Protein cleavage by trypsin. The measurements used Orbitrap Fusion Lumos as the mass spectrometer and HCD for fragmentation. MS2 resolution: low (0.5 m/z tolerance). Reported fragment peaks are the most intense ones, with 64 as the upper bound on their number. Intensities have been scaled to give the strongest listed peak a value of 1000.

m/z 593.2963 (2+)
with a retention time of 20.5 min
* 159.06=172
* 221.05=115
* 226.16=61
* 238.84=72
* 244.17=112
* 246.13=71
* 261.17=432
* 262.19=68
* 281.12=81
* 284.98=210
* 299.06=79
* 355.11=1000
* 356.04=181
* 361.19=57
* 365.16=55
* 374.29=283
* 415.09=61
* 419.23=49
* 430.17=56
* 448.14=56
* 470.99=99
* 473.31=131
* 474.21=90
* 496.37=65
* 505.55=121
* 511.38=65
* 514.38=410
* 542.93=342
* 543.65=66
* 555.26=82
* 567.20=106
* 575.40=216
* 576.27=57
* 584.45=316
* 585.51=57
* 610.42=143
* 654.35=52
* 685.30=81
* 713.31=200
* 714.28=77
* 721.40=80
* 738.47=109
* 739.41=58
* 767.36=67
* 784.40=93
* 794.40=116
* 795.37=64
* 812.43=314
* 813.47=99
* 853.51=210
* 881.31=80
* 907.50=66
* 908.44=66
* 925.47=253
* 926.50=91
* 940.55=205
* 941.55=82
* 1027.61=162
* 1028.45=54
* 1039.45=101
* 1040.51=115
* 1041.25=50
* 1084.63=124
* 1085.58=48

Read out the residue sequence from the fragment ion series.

In neutral form, the 2+ precursor at m/z 593.2963 has a mass of 1184.578 Da.

y ions: C-terminus first, starting mass water plus a proton (19.018):
y2 261.17: +242.15 = perhaps E + L/I, or K/Q + N (order unknown)
y3 374.29: +113.12 = L/I
y4 473.31: +99.02 = V
y5 610.42: +137.11 = H
y6 738.47: +128.05 = K/Q
y7 853.51: +115.04 = D
y8 940.55: +87.04 = S
y9 1027.61: +87.06 = S
y10 1084.63: +57.02 = G
The gap from the last y ion to the whole peptide (MH+) is 100.96, which corresponds to T

b series | from N-terminus | start H+ (1.007):
b2 159.06: +158.05 = perhaps A + S, or G + T (order unknown)
b3 246.13: +87.07 = S
b5 448.14: +202.01 = perhaps A + M, or D + S, or T + T (order unknown)
b6 576.27: +128.13 = K/Q
b7 713.31: +137.04 = H
b8 812.43: +99.12 = V
b9 925.47: +113.04 = L/I
b10 1039.45: +113.98 = N
Final b -> MH+ less water: 128.12 = K/Q

The peptide TGSSDQHVINK is the match, with a theoretical mass of 1184.579 Da. Caveat: nothing in these steps tells L from I or K from Q.

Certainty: 99%
Assignments:
159.06 b2
244.17 y2-NH3
246.13 b3
261.17 y2
374.29 y3
430.17 b5-H2O
448.14 b5
470.99 y8^2+
473.31 y4
514.38 y9^2+
542.93 y10^2+
576.27 b6
584.45 precursor-H2O^2+
610.42 y5
685.30 a7
713.31 b7
714.28 b7 13C
721.40 y6-NH3
738.47 y6
739.41 y6 13C
784.40 a8
794.40 b8-H2O
812.43 b8
813.47 b8 13C
853.51 y7
907.50 b9-H2O
908.44 b9-NH3
925.47 b9
926.50 b9 13C
940.55 y8
941.55 y8 13C
1027.61 y9
1028.45 y9 13C
1039.45 b10
1084.63 y10
1085.58 y10 13C